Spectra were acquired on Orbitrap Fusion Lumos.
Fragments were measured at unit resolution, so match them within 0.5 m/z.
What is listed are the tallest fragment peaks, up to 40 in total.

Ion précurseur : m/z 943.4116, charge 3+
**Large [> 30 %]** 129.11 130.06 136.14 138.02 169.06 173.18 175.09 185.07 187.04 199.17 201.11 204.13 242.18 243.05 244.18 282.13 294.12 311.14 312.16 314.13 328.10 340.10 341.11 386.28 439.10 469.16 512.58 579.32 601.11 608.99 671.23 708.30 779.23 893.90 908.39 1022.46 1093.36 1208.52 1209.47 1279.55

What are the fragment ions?
175.09  y1 +R
579.32  y4 +SWM
708.30  y5 +E
779.23  y6 +A
908.39  y7 +E
1022.46  y8 +N
1093.36  y9 +A
1208.52  y10 +D
1279.55  y11 +A
340.10  b3 +[Ammonia-loss]-QDL
469.16  b4 +E
671.23  b6 +DS
312.16  a3
136.14  imm(Y)
1209.47  y10 M+1

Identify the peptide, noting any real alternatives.
1) [Ammonia-loss]-QDLEDSLQAQQYFADANEAESWMR - 0.99

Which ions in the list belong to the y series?
y1, y4, y5, y6, y7, y8, y9, y10 and y11.